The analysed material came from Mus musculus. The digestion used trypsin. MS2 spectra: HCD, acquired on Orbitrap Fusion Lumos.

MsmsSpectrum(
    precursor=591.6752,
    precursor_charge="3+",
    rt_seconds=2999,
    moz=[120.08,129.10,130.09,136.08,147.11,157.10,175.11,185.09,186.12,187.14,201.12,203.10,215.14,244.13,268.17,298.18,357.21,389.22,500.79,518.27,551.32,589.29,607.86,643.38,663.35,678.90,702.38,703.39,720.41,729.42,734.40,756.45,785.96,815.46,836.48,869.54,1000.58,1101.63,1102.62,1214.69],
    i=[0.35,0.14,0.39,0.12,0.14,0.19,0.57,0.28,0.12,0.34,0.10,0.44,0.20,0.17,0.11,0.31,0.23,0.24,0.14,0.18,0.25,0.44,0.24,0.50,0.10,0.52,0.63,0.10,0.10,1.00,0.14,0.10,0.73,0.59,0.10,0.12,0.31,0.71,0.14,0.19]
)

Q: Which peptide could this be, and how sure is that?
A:
- TTLTAAITK(cam)ILAEGGGAK, probability 90%

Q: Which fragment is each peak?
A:
* 729.42 = y15++
* 785.96 = y16++
* 1101.63 = y11
* 702.38 = y8
* 815.46 = y9
* 175.11 = a2
* 678.90 = y14++
* 643.38 = y13++
* 589.29 = y7
* 203.10 = b2
* 130.09 = y1-NH3
* 187.14 = int(TL-CO)
* 298.18 = b3-H2O
* 1000.58 = y10
* 185.09 = b2-H2O
* 551.32 = y11++
* 389.22 = y5
* 607.86 = y12++
* 357.21 = int(LTAA)
* 215.14 = int(TL)
* 244.13 = int(TAA)
* 129.10 = y1-H2O
* 500.79 = y10++
* 147.11 = y1
* 201.12 = y2-NH3
* 720.41 = y15-H2O++
* 836.48 = y17++

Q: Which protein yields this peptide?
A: Elongation factor Tu, mitochondrial (Tufm, Q8BFR5), residues 71 to 88.

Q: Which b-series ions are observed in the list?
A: b2.